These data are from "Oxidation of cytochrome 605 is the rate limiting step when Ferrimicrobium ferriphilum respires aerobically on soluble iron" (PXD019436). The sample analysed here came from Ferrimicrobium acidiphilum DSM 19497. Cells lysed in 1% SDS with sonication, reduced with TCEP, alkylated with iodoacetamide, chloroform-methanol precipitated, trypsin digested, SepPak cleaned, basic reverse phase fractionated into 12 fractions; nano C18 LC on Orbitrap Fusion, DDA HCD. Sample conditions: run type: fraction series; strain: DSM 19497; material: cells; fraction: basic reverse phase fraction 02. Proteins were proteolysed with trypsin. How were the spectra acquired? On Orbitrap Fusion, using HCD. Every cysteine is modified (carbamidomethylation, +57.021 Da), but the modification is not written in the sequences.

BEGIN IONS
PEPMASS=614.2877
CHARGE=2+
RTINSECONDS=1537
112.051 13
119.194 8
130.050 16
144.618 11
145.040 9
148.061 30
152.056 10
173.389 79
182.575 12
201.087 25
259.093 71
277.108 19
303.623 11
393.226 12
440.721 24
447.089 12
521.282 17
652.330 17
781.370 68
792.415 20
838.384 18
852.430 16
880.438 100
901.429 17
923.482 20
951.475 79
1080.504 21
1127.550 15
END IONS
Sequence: IAAHQMEVAEE, probability 0.99
PTMs: none
Precursor mass error: +0.6 ppm
Share of listed intensity explained: 67%
Bonds covered: 7 of 10
Neutral mass: 1226.561 Da
Termini: one end was not made by the enzyme
Order taken from the database: I1-H4
Marked peaks:
mz,ion
130.050,y1-H2O
148.061,y1
201.087,int(AE)
259.093,y2-H2O
277.108,y2
393.226,b4
440.721,b8^2+
521.282,b5
652.330,b6
781.370,b7
880.438,b8
923.482,a9
951.475,b9
1080.504,b10